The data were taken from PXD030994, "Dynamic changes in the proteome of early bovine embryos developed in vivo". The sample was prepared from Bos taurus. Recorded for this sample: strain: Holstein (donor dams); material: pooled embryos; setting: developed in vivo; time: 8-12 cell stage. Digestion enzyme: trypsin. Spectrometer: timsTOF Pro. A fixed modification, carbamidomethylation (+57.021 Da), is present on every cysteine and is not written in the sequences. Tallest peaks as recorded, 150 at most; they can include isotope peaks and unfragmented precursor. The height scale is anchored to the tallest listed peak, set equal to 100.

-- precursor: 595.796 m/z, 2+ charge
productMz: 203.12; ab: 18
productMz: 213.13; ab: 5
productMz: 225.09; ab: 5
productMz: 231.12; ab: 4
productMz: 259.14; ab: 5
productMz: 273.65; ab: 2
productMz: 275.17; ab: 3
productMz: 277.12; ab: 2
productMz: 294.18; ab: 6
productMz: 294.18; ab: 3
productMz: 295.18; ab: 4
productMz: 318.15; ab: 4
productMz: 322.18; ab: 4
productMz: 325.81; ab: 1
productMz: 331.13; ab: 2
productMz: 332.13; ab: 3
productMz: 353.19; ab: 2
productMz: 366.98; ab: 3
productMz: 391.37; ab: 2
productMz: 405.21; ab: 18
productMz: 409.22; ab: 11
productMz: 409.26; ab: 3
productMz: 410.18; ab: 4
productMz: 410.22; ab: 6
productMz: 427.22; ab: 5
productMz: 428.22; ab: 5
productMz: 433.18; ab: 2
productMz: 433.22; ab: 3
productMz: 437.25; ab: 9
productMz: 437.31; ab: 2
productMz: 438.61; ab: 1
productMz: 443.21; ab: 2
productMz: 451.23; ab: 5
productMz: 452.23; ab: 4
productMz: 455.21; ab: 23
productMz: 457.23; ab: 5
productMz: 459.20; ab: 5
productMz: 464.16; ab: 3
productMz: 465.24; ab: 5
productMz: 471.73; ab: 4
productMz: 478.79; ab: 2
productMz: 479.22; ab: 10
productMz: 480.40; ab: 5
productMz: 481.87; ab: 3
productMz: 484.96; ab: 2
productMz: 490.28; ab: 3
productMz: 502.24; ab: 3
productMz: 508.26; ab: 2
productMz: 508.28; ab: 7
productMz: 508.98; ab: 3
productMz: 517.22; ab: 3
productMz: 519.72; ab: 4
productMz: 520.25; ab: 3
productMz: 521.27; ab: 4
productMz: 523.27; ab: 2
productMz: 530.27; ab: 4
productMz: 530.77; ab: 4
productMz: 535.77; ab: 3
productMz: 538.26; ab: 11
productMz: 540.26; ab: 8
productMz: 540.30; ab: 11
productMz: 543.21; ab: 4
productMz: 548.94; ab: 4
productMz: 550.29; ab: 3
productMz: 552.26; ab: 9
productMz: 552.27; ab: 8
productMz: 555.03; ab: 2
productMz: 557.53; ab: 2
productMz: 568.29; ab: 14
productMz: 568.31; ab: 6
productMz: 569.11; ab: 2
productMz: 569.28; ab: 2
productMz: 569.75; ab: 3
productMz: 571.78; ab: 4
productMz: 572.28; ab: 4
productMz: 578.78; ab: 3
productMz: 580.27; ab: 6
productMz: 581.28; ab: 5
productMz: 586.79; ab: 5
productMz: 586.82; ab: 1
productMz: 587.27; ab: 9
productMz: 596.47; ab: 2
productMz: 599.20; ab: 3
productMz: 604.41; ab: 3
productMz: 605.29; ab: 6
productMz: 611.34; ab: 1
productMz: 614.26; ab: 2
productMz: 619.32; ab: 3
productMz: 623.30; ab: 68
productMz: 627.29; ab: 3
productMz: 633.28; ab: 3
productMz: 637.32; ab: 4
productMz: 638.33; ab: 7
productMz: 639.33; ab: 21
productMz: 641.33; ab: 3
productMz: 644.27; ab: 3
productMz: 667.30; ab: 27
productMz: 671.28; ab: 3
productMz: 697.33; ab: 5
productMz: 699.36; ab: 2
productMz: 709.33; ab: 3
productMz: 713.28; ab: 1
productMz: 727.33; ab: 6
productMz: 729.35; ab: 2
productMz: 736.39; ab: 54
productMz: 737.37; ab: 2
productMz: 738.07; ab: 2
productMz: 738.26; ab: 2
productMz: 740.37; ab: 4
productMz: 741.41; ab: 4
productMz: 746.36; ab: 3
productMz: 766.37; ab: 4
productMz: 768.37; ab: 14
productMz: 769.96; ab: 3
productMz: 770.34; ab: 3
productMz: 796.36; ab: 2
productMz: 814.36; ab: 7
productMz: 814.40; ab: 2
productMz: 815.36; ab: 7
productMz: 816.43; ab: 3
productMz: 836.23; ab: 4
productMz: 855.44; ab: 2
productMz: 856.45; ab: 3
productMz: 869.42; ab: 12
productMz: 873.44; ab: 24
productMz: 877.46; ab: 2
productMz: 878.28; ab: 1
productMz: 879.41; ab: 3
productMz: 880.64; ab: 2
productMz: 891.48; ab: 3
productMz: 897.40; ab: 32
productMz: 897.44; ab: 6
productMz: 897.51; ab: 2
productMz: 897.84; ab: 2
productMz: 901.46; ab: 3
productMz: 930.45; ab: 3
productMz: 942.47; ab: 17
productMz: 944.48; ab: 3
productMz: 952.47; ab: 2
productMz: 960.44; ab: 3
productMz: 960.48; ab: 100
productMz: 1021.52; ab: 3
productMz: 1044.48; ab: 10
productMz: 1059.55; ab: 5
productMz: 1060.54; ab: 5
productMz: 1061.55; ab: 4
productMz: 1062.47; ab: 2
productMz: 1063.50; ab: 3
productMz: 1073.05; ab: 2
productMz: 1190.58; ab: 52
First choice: MVSHLAEEFK, 99%
Calculated monoisotopic mass: 1189.5801 Da | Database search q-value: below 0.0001 | Organism: Bos taurus
Marked peaks:
y_2 294.18
y_4 552.27
y_5 623.30
y_6 736.39
y_7 873.44
y_8 960.48
y_9 1059.55
y_9(2+) 530.27
b_2 231.12
b_3 318.15
b_4 455.21
b_5 568.29
b_6 639.33
b_7 768.37
b_8 897.40
b_9 1044.48
y_3-18 405.21
y_5-18 605.29
y_7-18 855.44
y_7-18(2+) 428.22
y_8-18 942.47
y_8-18(2+) 471.73
y_9-18(2+) 521.27
b_5-18 550.29
b_8-18 879.41
a_2 203.12
a_5 540.30
precursor-18(2+) 586.79
precursor 1190.58
EF internal 277.12
SHLA internal 409.22
VSHL internal 437.25
LAEE internal 443.21
HLAE internal 451.23
SHLA internal isotope 410.22
y_9(2+) isotope 530.77